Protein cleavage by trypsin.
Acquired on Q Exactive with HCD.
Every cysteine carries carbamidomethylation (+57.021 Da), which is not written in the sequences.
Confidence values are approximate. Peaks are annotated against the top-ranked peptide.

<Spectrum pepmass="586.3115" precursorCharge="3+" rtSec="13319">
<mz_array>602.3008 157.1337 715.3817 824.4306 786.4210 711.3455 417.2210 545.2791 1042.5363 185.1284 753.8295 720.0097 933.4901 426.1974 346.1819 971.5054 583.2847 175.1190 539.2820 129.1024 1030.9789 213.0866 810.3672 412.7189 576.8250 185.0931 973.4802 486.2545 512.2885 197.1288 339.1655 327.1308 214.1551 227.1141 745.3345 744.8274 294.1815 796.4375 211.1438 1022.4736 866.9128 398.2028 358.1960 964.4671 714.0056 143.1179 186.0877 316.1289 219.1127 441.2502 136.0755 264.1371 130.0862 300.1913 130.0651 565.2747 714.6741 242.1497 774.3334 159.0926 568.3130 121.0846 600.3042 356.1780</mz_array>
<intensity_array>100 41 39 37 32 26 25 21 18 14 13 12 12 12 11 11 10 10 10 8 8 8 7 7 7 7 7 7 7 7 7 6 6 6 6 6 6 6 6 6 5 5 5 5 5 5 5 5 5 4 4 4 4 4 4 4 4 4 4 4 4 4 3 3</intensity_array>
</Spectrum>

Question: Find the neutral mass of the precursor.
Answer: Computed: 1755.913 Da. Method: (m/z − 1.00728) × 3.

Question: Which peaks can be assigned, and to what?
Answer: [(175.1190, "y1 +R"), (346.1819, "y3 +NG"), (417.2210, "y4 +A"), (545.2791, "y5 +Q"), (602.3008, "y6 +G"), (715.3817, "y7 +L"), (358.1960, "y7 2+"), (786.4210, "y8 +A"), (933.4901, "y9 +F"), (211.1438, "b2 +PL"), (583.2847, "b5 +GWE"), (711.3455, "b6 +Q"), (824.4306, "b7 +L"), (971.5054, "b8 +F"), (1042.5363, "b9 +A"), (565.2747, "b5-H2O"), (796.4375, "a7"), (157.1337, "internal-AL-CO"), (185.1284, "internal-AL"), (186.0877, "internal-GQ"), (214.1551, "internal-QL-CO"), (219.1127, "internal-FA"), (242.1497, "internal-QL"), (316.1289, "internal-WE"), (159.0926, "imm W")]

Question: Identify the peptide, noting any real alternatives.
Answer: PLGWEQLFALGQANGR (99%)

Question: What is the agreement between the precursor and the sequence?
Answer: The theoretical value, m/z 586.3092, yields a relative error of +4.0 ppm.